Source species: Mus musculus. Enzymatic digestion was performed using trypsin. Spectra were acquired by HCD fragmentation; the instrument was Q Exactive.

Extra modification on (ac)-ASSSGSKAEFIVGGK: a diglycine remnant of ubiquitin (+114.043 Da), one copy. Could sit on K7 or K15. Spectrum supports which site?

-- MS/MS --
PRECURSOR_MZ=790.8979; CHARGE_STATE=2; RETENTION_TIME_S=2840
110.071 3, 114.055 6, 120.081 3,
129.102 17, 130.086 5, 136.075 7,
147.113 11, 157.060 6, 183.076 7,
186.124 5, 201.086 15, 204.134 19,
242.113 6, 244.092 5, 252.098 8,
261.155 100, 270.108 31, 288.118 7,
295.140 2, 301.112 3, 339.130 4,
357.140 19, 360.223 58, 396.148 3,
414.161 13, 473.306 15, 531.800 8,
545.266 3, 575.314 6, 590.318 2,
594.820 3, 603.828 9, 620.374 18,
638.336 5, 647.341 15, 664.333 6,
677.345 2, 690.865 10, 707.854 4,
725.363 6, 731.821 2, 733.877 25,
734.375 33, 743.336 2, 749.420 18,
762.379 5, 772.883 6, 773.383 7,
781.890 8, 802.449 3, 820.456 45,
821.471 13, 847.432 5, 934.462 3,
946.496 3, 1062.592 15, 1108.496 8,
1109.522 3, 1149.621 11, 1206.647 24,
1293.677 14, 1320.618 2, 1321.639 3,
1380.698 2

The answer is K7, corresponding to (ac)-ASSSGSK(gg)AEFIVGGK. The site that agrees with y2 at 204.134, y4 at 360.223 and y8 at 820.456 is K7 and not K15.

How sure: high
Identified fragments: 147.113 = y1, 204.134 = y2, 261.155 = y3, 360.223 = y4, 473.306 = y5, 620.374 = y6, 749.420 = y7, 820.456 = y8, 1062.592 = y9, 531.800 = y9++, 1149.621 = y10, 575.314 = y10++, 1206.647 = y11, 603.828 = y11++, 1293.677 = y12, 647.341 = y12++, 1380.698 = y13, 690.865 = y13++, 734.375 = y14++, 114.055 = b1, 201.086 = b2, 288.118 = b3, 1108.496 = b10, 129.102 = y1-H2O, 130.086 = y1-NH3, 186.124 = y2-H2O, 802.449 = y8-H2O, 594.820 = y11-H2O++, 638.336 = y12-H2O++, 725.363 = y14-H2O++, 183.076 = b2-H2O, 270.108 = b3-H2O, 357.140 = b4-H2O, 414.161 = b5-H2O, 743.336 = b7-H2O, 781.890 = parent-H2O++, 120.081 = F immonium